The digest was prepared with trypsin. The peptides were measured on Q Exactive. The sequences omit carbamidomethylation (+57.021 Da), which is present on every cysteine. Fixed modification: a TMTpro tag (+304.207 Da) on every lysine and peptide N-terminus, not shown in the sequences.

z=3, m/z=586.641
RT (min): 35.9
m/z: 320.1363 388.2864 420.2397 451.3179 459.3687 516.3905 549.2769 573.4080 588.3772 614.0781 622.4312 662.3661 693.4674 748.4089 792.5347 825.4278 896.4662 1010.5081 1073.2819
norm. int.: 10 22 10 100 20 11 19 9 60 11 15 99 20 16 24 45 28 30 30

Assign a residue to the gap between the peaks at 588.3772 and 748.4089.
For a gap of 160.0317, the match is cysteine (C) with carbamidomethylation, with residue mass 160.0306.

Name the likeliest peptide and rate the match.
1. DEIYANCHK 99%

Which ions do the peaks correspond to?
451.32 is y1; 588.38 is y2; 748.41 is y3; 420.24 is b1; 549.28 is b2; 662.37 is b3; 825.43 is b4; 896.47 is b5; 1010.51 is b6

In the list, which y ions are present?
y1, y2 and y3.

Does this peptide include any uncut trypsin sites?
The peptide contains none.